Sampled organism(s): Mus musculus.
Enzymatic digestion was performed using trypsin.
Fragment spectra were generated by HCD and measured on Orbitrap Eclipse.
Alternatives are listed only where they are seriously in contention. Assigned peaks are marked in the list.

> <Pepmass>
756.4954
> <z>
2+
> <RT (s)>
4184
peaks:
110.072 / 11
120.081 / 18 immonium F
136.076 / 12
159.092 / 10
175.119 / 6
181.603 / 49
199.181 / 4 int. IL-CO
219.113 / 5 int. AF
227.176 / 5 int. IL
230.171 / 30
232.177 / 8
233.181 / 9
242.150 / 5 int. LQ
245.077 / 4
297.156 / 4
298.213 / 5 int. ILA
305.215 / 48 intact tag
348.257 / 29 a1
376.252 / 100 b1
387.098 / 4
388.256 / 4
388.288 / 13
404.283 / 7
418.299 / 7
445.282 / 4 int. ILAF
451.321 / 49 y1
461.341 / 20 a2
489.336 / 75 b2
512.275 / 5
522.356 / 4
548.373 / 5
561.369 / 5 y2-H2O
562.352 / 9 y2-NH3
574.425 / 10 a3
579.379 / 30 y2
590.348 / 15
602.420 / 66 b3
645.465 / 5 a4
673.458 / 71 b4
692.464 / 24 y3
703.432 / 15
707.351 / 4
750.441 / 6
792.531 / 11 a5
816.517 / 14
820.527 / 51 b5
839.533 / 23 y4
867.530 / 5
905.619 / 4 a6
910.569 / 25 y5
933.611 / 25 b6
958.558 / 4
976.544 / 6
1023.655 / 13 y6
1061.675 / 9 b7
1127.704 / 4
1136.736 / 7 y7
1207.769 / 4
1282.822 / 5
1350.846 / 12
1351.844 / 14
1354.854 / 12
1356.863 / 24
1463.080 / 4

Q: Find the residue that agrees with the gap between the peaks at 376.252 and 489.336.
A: The two peaks differ by 113.084; this matches leucine or isoleucine (L/I), residue mass 113.084.

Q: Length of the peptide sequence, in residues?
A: A total of 8 residues.

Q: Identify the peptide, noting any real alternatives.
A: [TMTpro]-AILAFLQK[TMTpro]
Match probability: 0.99

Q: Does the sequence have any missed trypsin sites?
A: Missed sites: 0.

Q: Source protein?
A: Platelet-activating factor acetylhydrolase 2, cytoplasmic (Pafah2, Q8VDG7), residues 350 to 357 (not unique: other genes encoding it, 1).

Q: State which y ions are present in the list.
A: y1, y2, y3, y4, y5, y6 and y7.